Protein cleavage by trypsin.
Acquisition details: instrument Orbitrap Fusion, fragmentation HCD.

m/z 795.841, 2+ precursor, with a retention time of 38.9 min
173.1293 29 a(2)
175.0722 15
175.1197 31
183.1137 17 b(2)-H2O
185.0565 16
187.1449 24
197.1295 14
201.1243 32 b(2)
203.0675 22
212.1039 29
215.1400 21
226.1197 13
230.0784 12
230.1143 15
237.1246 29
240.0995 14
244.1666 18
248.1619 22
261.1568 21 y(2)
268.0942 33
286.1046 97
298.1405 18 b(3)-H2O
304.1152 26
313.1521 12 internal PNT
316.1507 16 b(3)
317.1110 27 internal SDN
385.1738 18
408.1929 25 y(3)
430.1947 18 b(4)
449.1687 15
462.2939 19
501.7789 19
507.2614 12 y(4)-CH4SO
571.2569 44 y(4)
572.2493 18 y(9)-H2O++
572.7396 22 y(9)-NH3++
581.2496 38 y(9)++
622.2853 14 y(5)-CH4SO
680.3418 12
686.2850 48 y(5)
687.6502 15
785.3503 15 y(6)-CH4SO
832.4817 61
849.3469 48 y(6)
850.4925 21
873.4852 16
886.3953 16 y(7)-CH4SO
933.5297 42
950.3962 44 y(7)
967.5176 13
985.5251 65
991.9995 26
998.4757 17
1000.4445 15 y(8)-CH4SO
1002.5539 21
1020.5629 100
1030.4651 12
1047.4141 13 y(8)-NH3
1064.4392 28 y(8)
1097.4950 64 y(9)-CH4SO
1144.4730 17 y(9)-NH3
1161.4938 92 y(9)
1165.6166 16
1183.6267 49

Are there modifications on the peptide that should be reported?
Yes, report oxidation on M11.

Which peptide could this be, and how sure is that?
ISDNPNTYDYM[+15.9949]NK (0.99)

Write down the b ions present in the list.
b2, b3 and b4.

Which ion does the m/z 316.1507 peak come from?
That peak, m/z 316.1507, is b(3): the first 3 residues (ISD), charge 1+.

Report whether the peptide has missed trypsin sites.
Missed cleavages: none.

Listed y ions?
y2, y3, y4, y5, y6, y7, y8 and y9.